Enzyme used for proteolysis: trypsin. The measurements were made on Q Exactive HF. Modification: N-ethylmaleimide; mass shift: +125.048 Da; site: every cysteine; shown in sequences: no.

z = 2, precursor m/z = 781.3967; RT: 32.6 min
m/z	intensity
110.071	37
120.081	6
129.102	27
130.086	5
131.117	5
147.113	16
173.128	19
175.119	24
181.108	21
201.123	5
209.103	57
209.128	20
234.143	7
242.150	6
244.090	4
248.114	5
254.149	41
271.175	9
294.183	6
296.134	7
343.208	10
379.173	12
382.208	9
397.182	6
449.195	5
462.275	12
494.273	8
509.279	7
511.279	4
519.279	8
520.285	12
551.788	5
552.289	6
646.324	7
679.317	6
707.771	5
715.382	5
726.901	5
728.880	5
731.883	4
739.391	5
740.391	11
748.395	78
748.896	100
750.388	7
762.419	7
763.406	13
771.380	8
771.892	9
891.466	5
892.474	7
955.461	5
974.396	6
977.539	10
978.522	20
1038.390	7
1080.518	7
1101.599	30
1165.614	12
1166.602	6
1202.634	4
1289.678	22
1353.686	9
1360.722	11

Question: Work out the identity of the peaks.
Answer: 175.12 y1, 379.17 y3, 679.32 y7, 955.46 y9, 1165.61 y11, 1353.69 y13, 209.10 b2, 296.13 b3, 397.18 b4, 891.47 y9-CH4SO, 1101.60 y11-CH4SO, 1289.68 y13-CH4SO, 1360.72 y14-CH4SO, 181.11 a2, 242.15 internal LGA, 110.07 imm H

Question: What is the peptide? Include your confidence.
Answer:
1) HASTPLYLGATAGM[Oxidation]R | very high

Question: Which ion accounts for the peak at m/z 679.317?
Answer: At m/z 679.317: y7, corresponding to the last 7 residues (GATAGMR), charge 1+.

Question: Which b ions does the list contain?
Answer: b2, b3 and b4.

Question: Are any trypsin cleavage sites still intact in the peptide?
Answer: None were missed.